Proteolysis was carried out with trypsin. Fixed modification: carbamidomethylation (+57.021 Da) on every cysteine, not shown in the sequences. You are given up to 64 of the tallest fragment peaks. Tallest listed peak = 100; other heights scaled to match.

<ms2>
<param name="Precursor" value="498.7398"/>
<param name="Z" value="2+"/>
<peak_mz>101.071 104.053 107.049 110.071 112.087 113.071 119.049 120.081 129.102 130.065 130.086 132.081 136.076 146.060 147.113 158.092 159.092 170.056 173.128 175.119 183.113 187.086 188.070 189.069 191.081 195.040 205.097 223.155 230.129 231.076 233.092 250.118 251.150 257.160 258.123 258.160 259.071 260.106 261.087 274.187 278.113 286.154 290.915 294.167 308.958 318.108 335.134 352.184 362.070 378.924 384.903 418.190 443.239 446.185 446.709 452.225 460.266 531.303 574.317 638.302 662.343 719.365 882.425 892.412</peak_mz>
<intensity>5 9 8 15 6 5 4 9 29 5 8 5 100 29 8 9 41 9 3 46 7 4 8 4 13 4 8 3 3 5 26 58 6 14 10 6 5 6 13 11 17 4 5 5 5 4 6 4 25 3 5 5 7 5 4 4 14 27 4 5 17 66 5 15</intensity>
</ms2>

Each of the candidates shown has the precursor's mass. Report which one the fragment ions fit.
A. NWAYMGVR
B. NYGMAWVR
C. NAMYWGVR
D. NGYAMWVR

Choice B, NYGMAWVR.

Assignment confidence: near certain
Ions assigned:
- y1, 175.119
- y2, 274.187
- y3, 460.266
- y4, 531.303
- y5, 662.343
- y6, 719.365
- y7, 882.425
- b2, 278.113
- b3, 335.134
- y1-NH3, 158.092
- y2-NH3, 257.160
- y3-NH3, 443.239
- b2-H2O, 260.106
- b2-NH3, 261.087
- b3-NH3, 318.108
- a2, 250.118
- internal-GM, 189.069
- internal-AW-CO, 230.129
- internal-AW, 258.123
- internal-WV-CO, 258.160
- internal-WV, 286.154
- internal-GMAW, 446.185
- imm. M, 104.053
- imm. R-NH3, 112.087
- imm. Y, 136.076
- imm. W, 159.092